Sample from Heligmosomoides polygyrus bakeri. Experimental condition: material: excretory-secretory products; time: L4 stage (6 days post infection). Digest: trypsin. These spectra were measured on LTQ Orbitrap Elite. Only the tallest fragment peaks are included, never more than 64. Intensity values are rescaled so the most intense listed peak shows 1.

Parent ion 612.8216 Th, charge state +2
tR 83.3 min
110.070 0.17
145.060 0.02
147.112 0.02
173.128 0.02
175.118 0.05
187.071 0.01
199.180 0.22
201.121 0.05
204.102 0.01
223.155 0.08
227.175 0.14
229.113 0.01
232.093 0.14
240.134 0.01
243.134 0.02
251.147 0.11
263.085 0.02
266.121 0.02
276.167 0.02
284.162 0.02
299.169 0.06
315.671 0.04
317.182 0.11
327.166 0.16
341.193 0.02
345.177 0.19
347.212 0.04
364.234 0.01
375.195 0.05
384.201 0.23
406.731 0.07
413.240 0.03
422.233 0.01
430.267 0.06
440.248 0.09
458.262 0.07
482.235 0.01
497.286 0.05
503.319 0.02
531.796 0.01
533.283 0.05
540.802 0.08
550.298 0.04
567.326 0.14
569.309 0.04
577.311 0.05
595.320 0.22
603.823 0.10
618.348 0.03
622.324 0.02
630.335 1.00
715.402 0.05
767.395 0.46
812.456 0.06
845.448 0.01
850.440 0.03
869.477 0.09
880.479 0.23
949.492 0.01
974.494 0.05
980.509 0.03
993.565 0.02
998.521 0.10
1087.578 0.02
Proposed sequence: HIEYEIVGHK
Assignment confidence: tentative, 55%
Also possible: none close
Observed mass: 1223.629 Da
Assigned peaks: 110.070 [Imm-H] | 147.112 [y1] | 223.155 [a2] | 251.147 [b2] | 341.193 [y3] | 603.823 [parent-H2O++] | 845.448 [y7] | 974.494 [y8] | 1087.578 [y9]